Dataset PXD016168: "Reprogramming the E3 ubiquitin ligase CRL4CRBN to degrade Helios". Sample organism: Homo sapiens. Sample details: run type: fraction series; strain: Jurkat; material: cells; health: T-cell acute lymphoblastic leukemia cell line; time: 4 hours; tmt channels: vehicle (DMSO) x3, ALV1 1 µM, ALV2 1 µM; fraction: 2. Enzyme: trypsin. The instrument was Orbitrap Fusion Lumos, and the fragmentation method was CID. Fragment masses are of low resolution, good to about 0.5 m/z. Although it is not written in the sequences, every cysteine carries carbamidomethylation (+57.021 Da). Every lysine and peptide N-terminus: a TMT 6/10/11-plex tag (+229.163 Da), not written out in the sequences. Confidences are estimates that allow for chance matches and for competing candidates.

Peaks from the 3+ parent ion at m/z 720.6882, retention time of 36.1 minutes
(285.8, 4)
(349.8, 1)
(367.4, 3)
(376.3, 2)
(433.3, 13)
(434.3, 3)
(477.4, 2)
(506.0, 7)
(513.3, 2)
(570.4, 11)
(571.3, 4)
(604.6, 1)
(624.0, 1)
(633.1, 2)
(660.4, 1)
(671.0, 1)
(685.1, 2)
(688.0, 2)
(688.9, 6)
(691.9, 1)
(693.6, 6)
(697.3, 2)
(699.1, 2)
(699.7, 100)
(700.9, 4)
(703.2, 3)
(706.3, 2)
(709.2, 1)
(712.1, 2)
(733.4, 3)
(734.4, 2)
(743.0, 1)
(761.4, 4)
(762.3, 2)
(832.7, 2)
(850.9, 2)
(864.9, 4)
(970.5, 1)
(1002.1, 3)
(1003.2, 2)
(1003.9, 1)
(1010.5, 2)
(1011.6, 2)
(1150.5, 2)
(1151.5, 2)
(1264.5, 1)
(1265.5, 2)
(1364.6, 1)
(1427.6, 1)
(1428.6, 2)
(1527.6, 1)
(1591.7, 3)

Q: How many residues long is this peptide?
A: It contains 15 residues.

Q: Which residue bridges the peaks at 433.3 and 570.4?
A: Between the peaks lies a gap of 137.1, matching histidine (H), for which the residue mass is 137.1.

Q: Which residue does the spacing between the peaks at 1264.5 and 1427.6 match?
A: Here the gap is 163.1, a match for tyrosine (Y) with its residue mass of 163.1.

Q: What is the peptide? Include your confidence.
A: GPEM(+15.99)TPYEGGYYHGK
How sure: secure, 99%
Lower-ranked matches: none found

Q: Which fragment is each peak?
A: y3²⁺ at 285.8; y4²⁺ at 367.4; y2 at 433.3; y2+i at 434.3; y7²⁺ at 506.0; y3 at 570.4; y3+i at 571.3; b5 at 761.4; b5+i at 762.3; y7 at 1010.5; b8 at 1150.5; b10 at 1264.5; b11 at 1427.6

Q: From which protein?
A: Ubiquitin-conjugating enzyme E2 J2 (UBE2J2, Q8N2K1), residues 50 to 64.